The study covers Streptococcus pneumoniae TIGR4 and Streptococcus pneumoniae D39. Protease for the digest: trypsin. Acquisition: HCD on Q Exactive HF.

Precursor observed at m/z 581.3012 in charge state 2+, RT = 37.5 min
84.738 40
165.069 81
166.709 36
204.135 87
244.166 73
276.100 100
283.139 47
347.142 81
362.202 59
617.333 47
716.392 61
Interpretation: M(ox)QAVVGTTNPK [99%]
PTMs: oxidation on M1 | Molecular formula: C48H84N14O17S | Precursor mass error: +1.6 ppm | Cleavages seen: 5 of 10 | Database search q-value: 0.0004 | Neutral mass: 1160.588 Da | Order not fixed by the main ion series: M1-Q2, G6-N9, P10-K11
Peak labels:
y2 244.166
y6 617.333
y7 716.392
b2 276.100
b3 347.142
b3-CH4SO 283.139